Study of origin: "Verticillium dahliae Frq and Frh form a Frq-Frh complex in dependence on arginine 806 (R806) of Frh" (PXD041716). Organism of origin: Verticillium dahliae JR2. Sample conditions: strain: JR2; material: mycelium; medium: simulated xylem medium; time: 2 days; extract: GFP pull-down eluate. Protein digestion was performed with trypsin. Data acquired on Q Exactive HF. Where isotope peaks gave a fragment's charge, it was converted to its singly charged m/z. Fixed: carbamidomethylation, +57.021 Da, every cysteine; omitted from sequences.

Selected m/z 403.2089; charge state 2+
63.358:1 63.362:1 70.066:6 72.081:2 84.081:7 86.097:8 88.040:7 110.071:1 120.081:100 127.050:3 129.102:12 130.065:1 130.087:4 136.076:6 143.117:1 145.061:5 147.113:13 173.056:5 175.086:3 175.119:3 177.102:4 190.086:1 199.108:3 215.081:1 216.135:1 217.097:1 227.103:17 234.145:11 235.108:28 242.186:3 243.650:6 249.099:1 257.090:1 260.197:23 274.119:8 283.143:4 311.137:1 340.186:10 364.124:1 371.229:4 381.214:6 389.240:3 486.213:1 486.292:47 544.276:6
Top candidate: DGFPELK 0.99
Modified residues: none | Elemental formula: C37H56N8O12 | Monoisotopic mass: 804.4018 Da | Precursor mass error: +1.8 ppm | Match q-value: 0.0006 | Observed mass: 804.403 Da | Termini: one end was not made by the enzyme
Peak labels: 120.081 imm F | 486.292 y4 | 260.197 y2 | 227.103 internal PE | 147.113 y1 | 129.102 y1-H2O | 340.186 internal PEL | 86.097 imm L/I | 84.081 imm K-NH3 | 88.040 a1 | 243.650 y4 2+ | 70.066 imm P | 173.056 b2 | 145.061 a2 | 130.087 y1-NH3 | 371.229 y3-H2O | 242.186 y2-H2O | 199.108 internal PE-CO | 389.240 y3